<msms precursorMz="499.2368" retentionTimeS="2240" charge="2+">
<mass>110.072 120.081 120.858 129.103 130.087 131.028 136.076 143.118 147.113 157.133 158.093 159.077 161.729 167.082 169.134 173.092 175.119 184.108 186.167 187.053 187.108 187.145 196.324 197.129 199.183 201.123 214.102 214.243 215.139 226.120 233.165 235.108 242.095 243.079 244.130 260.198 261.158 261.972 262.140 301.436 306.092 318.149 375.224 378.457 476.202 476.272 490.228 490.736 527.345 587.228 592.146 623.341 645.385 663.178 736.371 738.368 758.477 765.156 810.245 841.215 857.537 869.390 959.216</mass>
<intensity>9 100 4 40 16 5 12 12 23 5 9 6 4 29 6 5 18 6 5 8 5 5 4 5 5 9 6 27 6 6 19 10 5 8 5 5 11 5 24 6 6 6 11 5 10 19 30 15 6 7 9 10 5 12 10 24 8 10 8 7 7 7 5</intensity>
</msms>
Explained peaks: imm(F) = 120.081; y1-H2O = 129.103; parent-H2O(2+) = 490.228; y2 = 262.140; y6 = 738.368; y1 = 147.113; y4 = 476.272; y1-NH3 = 130.087; y3 = 375.224; y5 = 623.341; b2-NH3 = 243.079; y2-H2O = 244.130; b2-H2O = 242.095
Putative peptide: QMDFTLDK - high
Molecular formula: C43H68N10O15S
Monoisotopic mass: 996.4586 Da
Intensity explained: 43%
Bonds covered: 6 of 7
From protein: Sucrase-isomaltase, intestinal (si, A0AC58HWA7)
Protein positions: 1244-1251
Taxon: Danio rerio
Order taken from the database: Q1-M2

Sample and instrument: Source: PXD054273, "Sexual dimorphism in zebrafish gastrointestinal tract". Sample: Danio rerio. Sample details: material: gastrointestinal tract. Digestion enzyme: trypsin. The fragmentation method was HCD, and the measurements were made on Q Exactive HF.